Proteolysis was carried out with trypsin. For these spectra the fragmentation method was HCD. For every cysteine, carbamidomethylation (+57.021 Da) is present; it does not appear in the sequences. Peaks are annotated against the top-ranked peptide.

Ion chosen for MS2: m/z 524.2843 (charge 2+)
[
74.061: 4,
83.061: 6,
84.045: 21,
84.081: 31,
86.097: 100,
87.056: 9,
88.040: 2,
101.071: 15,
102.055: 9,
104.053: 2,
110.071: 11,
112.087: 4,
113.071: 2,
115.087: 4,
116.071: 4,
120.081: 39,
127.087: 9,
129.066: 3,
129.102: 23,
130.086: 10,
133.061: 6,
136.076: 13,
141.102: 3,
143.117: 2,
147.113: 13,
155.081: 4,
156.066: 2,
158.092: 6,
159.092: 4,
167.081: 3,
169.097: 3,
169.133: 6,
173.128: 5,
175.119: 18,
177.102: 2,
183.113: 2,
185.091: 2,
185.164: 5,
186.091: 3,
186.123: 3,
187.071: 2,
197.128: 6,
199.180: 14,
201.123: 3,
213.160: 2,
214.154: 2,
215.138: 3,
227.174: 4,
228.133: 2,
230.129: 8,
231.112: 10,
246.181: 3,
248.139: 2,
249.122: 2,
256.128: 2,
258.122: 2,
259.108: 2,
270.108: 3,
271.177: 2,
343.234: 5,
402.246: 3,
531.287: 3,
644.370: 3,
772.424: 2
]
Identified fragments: 175.119 (y1) | 402.246 (y3) | 531.287 (y4) | 644.370 (y5) | 772.424 (y6) | 158.092 (y1-NH3) | 271.177 (y2-NH3) | 258.122 (b2-H2O) | 259.108 (b2-NH3) | 101.071 (a1) | 248.139 (a2) | 84.045 (immonium E-H2O) | 86.097 (immonium L/I) | 87.056 (immonium N) | 102.055 (immonium E) | 112.087 (immonium R-NH3) | 120.081 (immonium F)
Sequence: QFQLENLR - 0.98
Modifications: none
Elemental formula: C46H74N14O14
Precursor error: +3.0 ppm
Backbone bonds with an ion: 5 of 7
Neutral mass: 1046.554 Da